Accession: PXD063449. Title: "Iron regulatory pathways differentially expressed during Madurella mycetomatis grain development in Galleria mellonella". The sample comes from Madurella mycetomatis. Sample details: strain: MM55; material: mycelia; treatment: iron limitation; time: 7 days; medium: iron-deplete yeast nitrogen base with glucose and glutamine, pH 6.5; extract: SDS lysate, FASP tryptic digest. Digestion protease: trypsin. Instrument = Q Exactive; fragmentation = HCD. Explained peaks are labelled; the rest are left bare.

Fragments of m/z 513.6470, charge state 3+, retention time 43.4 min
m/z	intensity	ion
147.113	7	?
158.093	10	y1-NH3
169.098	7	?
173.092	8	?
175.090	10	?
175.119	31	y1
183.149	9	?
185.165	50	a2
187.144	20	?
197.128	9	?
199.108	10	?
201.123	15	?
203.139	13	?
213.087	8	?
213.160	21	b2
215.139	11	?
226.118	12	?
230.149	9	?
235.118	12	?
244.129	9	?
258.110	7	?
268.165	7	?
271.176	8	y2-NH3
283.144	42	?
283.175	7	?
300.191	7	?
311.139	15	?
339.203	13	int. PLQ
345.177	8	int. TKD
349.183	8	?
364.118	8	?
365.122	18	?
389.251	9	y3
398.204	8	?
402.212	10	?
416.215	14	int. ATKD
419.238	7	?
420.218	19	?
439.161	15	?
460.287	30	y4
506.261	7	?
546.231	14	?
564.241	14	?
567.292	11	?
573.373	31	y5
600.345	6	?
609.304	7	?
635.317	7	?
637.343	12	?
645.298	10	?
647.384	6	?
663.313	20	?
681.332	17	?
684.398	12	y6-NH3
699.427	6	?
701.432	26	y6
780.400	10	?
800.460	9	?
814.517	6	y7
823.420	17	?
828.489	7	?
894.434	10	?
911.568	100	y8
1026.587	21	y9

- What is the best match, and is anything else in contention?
  1. VLATKDPLQIATIR | 99%
Further peaks fit a co-eluting peptide: HPDVDVVVNFASSR (3+), giving b2 235.118, y3 349.183, y4 420.218, b5 564.241, y5 567.292, b6 663.313, y6 681.332, y7 780.400